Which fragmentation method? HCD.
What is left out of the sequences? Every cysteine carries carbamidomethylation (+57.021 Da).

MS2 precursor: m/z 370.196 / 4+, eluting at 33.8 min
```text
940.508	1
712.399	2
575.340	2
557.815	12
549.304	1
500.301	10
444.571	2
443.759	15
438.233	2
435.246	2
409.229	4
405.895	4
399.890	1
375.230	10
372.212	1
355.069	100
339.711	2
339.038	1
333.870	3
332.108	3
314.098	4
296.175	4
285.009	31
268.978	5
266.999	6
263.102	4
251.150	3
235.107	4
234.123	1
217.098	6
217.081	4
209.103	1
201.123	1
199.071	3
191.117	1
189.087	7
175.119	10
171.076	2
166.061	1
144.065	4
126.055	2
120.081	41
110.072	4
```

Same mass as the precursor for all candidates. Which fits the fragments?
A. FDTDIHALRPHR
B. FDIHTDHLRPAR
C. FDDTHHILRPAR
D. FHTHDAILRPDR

It's A: FDTDIHALRPHR.

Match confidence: 99%
Annotation:
110.072: imm H
120.081: imm F
175.119: y1
235.107: a2
263.102: b2
296.175: y7+++
314.098: internal DTD-H2O
332.108: internal DTD
333.870: y8+++
339.711: y5++
372.212: y9+++
375.230: y6++
405.895: y10+++
409.229: y3
435.246: y7-NH3++
443.759: y7++
500.301: y8++
549.304: y9-NH3++
557.815: y9++